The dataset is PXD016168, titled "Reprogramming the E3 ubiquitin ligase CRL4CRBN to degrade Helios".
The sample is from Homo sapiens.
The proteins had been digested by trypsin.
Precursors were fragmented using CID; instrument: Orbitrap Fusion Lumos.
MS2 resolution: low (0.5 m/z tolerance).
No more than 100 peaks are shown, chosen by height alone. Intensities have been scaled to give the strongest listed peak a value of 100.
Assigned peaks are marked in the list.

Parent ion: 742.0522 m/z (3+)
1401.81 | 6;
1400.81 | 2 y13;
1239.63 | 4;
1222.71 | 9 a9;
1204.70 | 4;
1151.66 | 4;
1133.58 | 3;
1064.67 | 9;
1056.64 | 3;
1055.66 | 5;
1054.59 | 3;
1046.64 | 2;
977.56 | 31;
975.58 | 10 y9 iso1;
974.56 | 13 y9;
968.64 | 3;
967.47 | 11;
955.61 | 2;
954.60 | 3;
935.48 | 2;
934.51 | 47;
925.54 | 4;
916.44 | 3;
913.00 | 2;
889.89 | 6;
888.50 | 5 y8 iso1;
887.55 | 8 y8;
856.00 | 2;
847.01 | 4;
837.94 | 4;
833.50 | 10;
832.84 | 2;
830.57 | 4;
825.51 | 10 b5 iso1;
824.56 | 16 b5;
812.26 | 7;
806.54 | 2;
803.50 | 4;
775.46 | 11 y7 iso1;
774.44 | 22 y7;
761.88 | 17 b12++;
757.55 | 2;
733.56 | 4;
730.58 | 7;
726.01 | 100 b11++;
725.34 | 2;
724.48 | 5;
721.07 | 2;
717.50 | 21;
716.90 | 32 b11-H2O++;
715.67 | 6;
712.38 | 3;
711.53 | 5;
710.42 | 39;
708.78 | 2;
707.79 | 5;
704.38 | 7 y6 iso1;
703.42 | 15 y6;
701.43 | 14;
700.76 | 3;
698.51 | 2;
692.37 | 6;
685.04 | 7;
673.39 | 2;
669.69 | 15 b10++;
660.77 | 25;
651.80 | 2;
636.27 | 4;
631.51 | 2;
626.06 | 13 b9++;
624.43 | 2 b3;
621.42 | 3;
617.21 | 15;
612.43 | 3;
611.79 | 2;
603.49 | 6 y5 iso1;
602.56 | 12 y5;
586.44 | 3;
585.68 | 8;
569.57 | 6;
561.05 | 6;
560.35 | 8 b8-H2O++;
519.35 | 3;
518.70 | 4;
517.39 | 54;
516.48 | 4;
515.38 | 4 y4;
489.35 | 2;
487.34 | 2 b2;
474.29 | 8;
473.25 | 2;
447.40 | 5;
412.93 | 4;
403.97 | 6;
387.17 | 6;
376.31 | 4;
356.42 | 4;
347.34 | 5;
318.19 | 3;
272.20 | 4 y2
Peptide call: (tmt)-EQHSLPDTLSIATSNEPR
Assignment confidence: very strong, 99%
Formula: C91[13C]4H155N26[15N]O34
Monoisotopic mass: 2223.1334 Da
Error: +0.6 ppm
Matched intensity: 39%
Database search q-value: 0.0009
Source protein: Zinc finger protein 507 (ZNF507, Q8TCN5)
Protein's organism: Homo sapiens
Precursor neutral mass: 2223.135 Da